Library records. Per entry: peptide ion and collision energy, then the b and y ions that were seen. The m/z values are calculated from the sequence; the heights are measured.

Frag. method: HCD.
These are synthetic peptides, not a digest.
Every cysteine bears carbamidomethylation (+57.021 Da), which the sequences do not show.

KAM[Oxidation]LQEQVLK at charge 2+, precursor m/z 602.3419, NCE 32
* '147.113' '100' = y1
* '200.139' '23' = b2
* '260.197' '62' = y2
* '359.184' '8' = b6++
* '423.213' '31' = b7++
* '487.324' '23' = y4
* '588.317' '15' = b5
* '717.360' '23' = b6
* '744.425' '23' = y6
* '845.419' '46' = b7
* '857.509' '31' = y7
* '944.487' '62' = b8
* '1004.544' '23' = y8
* '1057.571' '23' = b9
* '1075.582' '54' = y9

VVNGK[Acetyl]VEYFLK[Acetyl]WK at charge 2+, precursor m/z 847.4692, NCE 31
* '147.113' '36' = y1
* '199.144' '52' = b2
* '313.187' '18' = b3
* '333.192' '47' = y2
* '370.208' '11' = b4
* '503.298' '71' = y3
* '540.314' '18' = b5
* '616.382' '40' = y4
* '763.450' '39' = y5
* '926.513' '53' = y6
* '1055.556' '100' = y7
* '1154.625' '89' = y8
* '1381.751' '36' = y10

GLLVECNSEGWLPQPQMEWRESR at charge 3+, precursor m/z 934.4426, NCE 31
* '171.113' '22' = b2
* '175.119' '14' = y1
* '262.151' '27' = y2
* '284.197' '69' = b3
* '367.191' '4' = y5++
* '383.265' '8' = b4
* '391.194' '5' = y3
* '512.308' '3' = b5
* '609.788' '45' = y9++
* '673.817' '3' = y10++
* '722.344' '100' = y11++
* '733.374' '10' = y5
* '778.886' '36' = y12++
* '871.925' '14' = y13++
* '900.436' '53' = y14++
* '964.957' '18' = y15++
* '1008.473' '30' = y16++
* '1065.495' '29' = y17++
* '1145.510' '51' = y18++
* '1210.031' '76' = y19++
* '1218.568' '10' = y9
* '1259.566' '41' = y20++
* '1316.108' '8' = y21++
* '1443.680' '7' = y11

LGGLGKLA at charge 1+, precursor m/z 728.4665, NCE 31
* '203.139' '3' = y2
* '228.134' '42' = b3
* '331.234' '23' = y3
* '341.218' '23' = b4
* '388.255' '29' = y4
* '398.240' '28' = b5
* '501.340' '9' = y5
* '526.335' '59' = b6
* '558.361' '9' = y6
* '615.382' '11' = y7
* '639.419' '100' = b7

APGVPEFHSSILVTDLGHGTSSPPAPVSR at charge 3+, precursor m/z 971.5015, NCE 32
* '169.097' '32' = b2
* '175.119' '20' = y1
* '226.119' '83' = b3
* '262.151' '8' = y2
* '325.187' '73' = b4
* '362.211' '5' = y7++
* '458.272' '30' = y4
* '505.241' '3' = b10++
* '529.309' '6' = y5
* '551.282' '8' = b6
* '596.807' '30' = y12++
* '618.325' '3' = b12++
* '625.318' '14' = y13++
* '626.362' '12' = y6
* '681.860' '17' = y14++
* '698.351' '8' = b7
* '723.415' '88' = y7
* '739.373' '17' = y15++
* '775.896' '9' = b15++
* '789.897' '12' = y16++
* '810.447' '27' = y8
* '832.438' '8' = b16++
* '835.410' '8' = b8
* '839.431' '9' = y17++
* '895.973' '11' = y18++
* '897.479' '29' = y9
* '922.442' '5' = b9
* '929.478' '8' = b18++
* '952.515' '6' = y19++
* '957.989' '5' = b19++
* '996.031' '11' = y20++
* '998.527' '23' = y10
* '1008.513' '5' = b20++
* '1039.547' '29' = y21++
* '1052.029' '3' = b21++
* '1055.548' '79' = y11
* '1108.077' '20' = y22++
* '1122.558' '8' = b11
* '1144.071' '3' = b23++
* '1181.611' '15' = y23++
* '1192.607' '17' = y12
* '1235.642' '6' = b12
* '1246.132' '11' = y24++
* '1249.628' '27' = y13
* '1276.643' '5' = b26++
* '1294.659' '100' = y25++
* '1334.710' '3' = b13
* '1362.712' '18' = y14
* '1372.704' '6' = y27++
* '1477.739' '8' = y15
* '1550.785' '6' = b15
* '1578.787' '20' = y16
* '1677.855' '11' = y17
* '1720.891' '6' = b17
* '1790.940' '6' = y18